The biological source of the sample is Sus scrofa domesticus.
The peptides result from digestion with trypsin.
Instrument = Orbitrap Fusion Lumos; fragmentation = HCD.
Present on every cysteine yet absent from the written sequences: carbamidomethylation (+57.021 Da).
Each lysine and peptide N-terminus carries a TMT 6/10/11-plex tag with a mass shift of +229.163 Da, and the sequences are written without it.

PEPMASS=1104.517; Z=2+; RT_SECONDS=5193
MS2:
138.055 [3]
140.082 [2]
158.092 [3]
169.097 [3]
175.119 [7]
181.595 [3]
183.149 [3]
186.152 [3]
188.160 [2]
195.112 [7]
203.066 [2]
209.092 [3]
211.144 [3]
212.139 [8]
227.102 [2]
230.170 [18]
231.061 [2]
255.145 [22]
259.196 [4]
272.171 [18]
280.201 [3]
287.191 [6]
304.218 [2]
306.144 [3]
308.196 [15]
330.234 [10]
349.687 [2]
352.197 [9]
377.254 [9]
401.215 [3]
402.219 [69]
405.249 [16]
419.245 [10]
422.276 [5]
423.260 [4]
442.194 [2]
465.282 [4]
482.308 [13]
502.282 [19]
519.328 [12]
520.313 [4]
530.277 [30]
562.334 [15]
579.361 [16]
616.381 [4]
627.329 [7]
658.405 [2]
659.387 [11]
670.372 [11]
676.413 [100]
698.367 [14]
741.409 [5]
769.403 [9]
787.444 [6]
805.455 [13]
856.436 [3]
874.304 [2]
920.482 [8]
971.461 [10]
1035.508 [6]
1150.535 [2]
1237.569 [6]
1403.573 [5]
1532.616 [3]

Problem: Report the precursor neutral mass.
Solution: Result 2207.019 Da; calc: (m/z − 1.00728) × 2.

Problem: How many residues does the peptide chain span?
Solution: 19 residues in total.

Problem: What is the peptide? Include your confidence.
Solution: {"GDQPAASDSDDDEPPPLPR": "99%"}

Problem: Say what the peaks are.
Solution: y1 175.119 | y2 272.171 | y4 482.308 | y5 579.361 | y6 676.413 | y7 805.455 | y8 920.482 | y9 1035.508 | y10 1150.535 | y11 1237.569 | b1 287.191 | b2 402.219 | b3 530.277 | b4 627.329 | b5 698.367 | b6 769.403 | b7 856.436 | b8 971.461 | b12 1403.573 | b13 1532.616 | y1-NH3 158.092 | y2-NH3 255.145 | y4-NH3 465.282 | y5-NH3 562.334 | y6-NH3 659.387 | y7-H2O 787.444 | a1 259.196 | a3 502.282 | a5 670.372 | a6 741.409 | PA internal 169.097 | PL-CO internal 183.149 | PP internal 195.112 | SD internal 203.066 | EP-H2O internal 209.092 | PL internal 211.144 | EP internal 227.102 | DD internal 231.061 | PPL internal 308.196 | PPPL internal 405.249 | PAASD internal 442.194 | tag ion 230.170

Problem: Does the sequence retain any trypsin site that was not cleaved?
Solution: None were missed.

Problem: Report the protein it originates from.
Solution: Membrane-associated progesterone receptor component 1 (PGRMC1, Q95250), residues 48 to 66.